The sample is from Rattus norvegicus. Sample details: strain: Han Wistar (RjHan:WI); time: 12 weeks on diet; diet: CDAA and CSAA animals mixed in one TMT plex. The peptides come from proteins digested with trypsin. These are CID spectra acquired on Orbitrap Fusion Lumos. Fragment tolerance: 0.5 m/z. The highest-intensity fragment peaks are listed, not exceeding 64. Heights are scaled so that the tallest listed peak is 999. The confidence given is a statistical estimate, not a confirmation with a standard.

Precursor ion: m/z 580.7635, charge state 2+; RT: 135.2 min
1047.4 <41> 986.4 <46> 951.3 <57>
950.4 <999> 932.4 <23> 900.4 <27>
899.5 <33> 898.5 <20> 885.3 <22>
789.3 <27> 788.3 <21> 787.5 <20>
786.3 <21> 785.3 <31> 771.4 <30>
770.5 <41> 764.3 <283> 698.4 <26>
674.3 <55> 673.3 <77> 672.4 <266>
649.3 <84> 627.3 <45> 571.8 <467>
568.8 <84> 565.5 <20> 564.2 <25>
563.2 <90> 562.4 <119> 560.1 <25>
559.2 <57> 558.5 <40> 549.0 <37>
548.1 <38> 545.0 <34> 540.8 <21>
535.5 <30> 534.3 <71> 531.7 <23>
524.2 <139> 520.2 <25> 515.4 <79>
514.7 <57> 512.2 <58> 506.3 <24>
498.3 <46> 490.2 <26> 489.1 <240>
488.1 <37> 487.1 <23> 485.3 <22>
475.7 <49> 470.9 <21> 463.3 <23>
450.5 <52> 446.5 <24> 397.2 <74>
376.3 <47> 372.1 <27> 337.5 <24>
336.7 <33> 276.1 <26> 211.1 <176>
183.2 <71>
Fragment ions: 950.4 = y7+, 571.8 = precursor-H2O++, 764.3 = y6+, 211.1 = b2+, 524.2 = y8++, 649.3 = y5+, 397.2 = b3+, 183.2 = a2+, 534.3 = y4+, 512.2 = b4+, 951.3 = y7+ isotope, 475.7 = y7++, 986.4 = b8+, 627.3 = b5+, 1047.4 = y8+, 276.1 = y2+, 932.4 = y7-H2O+, 885.3 = b7+
Likeliest peptide: IPWDDEETR
Estimated probability: 0.99
Mods: none
Chemical formula: C50H73N13O19
Precursor error: -1.8 ppm
Bond coverage: 7 of 8
Protein: Propionyl-CoA carboxylase alpha chain, mitochondrial (Pcca, P14882)
Taxon: Rattus norvegicus